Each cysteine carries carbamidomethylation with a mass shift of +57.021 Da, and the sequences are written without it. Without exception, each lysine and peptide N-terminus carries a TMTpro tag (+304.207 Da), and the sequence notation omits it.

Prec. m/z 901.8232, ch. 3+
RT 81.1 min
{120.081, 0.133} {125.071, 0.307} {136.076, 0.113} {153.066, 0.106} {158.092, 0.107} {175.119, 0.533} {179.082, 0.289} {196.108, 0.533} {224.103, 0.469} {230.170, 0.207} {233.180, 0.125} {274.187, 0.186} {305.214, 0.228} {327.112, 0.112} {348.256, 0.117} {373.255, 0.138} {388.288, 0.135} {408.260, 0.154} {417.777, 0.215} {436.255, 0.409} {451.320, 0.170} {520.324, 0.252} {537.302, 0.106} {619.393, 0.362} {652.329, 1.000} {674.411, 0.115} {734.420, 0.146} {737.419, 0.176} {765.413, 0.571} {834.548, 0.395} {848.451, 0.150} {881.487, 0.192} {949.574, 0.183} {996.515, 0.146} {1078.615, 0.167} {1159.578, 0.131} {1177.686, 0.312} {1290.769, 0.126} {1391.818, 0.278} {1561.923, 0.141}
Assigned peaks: y1-NH3 at 158.092, y1 at 175.119, tag ion at 305.214, a1 at 408.260, y4++ at 417.777, b1 at 436.255, b2 at 537.302, b3 at 652.329, a4 at 737.419, b4 at 765.413, y4 at 834.548, b5-CH4SO at 848.451, y5 at 949.574, y6 at 1078.615, y7 at 1177.686, y8 at 1290.769, y9 at 1391.818, y11 at 1561.923
Match: MTDIM[Oxidation]TEGITIVEDINKR
ID confidence: 0.99
Modified residues: oxidation on M5
Calculated mass: 2702.4480 Da
Cleavages seen: 12 of 17
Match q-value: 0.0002
Protein: Syntaxin-binding protein 1 (Stxbp1, P61765)
Residues: 47-64
Protein's organism: Rattus norvegicus
Stretches of unproven order: M5-E7, G8-I9, I15-K17

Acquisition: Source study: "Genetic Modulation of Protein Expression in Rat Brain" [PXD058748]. The sample is from Rattus norvegicus. Conditions of this sample: material: whole brain. Digestion protease: trypsin. Instrument = Orbitrap Fusion; fragmentation = HCD.